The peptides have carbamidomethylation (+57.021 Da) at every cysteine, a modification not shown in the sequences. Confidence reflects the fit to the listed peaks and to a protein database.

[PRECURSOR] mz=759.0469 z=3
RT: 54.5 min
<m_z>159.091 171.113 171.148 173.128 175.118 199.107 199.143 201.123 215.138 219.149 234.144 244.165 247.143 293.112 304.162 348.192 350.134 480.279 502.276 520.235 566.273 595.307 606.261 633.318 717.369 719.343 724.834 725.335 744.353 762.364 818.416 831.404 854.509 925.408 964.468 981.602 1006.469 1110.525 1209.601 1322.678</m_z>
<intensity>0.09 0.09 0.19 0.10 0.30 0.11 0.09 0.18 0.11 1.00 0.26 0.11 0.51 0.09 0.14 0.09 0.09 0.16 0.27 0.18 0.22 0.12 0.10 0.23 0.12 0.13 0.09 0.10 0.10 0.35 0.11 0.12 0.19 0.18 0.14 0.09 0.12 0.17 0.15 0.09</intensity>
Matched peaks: 234.144 is y2 +SK; 480.279 is y4 +FV; 595.307 is y5 +D; 1110.525 is y10; 1209.601 is y11 +V; 1322.678 is y12 +L; 964.468 is y17(2+); 247.143 is b2 +FV; 348.192 is b3 +T; 1006.469 is y9-NH3; 219.149 is a2; 606.261 is int. PENQH; 719.343 is int. PENQHL
Best candidate: FVTPENQHLVSDEAIDFVSK - highly likely, 90%
Chemical formula: C102H155N25O34
Monoisotopic mass: 2274.1168 Da
Precursor error: +0.9 ppm
Protein match: non-specific serine/threonine protein kinase (CK2_1, B7FS83)
Location: 279-298
Neutral mass: 2274.119 Da

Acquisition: Material from Phaeodactylum tricornutum was analysed. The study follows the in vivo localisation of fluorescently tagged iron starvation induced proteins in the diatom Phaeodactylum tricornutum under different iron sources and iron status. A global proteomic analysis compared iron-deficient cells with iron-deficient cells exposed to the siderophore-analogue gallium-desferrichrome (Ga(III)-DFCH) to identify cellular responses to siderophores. Peptides were produced with trypsin as the protease. Measurements were performed with Q Exactive Plus as the instrument.